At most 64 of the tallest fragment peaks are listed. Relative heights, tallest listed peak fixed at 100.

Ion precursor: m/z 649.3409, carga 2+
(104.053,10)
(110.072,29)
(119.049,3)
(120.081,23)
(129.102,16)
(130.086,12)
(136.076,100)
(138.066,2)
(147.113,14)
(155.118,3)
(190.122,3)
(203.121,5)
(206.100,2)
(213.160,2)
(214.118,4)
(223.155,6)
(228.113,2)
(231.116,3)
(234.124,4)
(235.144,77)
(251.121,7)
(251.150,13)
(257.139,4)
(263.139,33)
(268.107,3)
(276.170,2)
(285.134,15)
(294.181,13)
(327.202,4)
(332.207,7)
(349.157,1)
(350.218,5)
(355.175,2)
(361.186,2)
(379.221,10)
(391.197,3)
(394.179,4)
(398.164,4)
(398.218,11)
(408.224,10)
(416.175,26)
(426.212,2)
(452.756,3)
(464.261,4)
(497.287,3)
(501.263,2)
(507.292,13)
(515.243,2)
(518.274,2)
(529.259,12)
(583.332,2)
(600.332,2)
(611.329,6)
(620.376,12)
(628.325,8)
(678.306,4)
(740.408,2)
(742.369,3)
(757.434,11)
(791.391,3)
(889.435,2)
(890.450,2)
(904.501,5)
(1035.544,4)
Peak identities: 147.113 = y(1); 294.181 = y(2); 408.224 = y(3); 507.292 = y(4); 620.376 = y(5); 757.434 = y(6); 379.221 = y(6)(2+); 904.501 = y(7); 452.756 = y(7)(2+); 1035.544 = y(8); 518.274 = y(8)(2+); 263.139 = b(2); 394.179 = b(3); 678.306 = b(5); 791.391 = b(6); 890.450 = b(7); 129.102 = y(1)-H2O; 130.086 = y(1)-NH3; 276.170 = y(2)-H2O; 391.197 = y(3)-NH3; 740.408 = y(6)-NH3; 235.144 = a(2); 203.121 = VM-CO internal; 213.160 = LV internal; 214.118 = VN internal; 223.155 = HL-CO internal; 231.116 = VM internal; 251.150 = HL internal; 257.139 = FH-CO internal; 285.134 = FH internal; 327.202 = LVN internal; 350.218 = HLV internal; 361.186 = VNF internal; 398.218 = FHL internal; 416.175 = MFH internal; 464.261 = HLVN internal; 497.287 = FHLV internal; 515.243 = VMFH internal; 529.259 = MFHL internal; 104.053 = Imm-M; 110.072 = Imm-H; 120.081 = Imm-F; 136.076 = Imm-Y
Proposed sequence: YVMFHLVNFK - almost certain, 99%
Elemental formula: C64H92N14O13S
Theoretical neutral mass: 1296.6689 Da
Precursor mass error: -1.3 ppm
Matched intensity: 89%
Cleavages seen: 8 of 9
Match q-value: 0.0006
Residues the ladder does not order: Y1-V2

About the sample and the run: Sample from Rattus norvegicus. The study defines the protein composition of scent marks deposited by female rats and compares it with voided urine and clitoral gland extracts to identify the tissue origin of scent proteins. Samples come from Brown Norway and Wistar Han laboratory females and from wild-caught females, and were analysed by label-free quantitative proteomics. Conditions of this sample: method: nanoLC-MS/MS, data-dependent acquisition, label-free. Proteins were proteolysed with trypsin.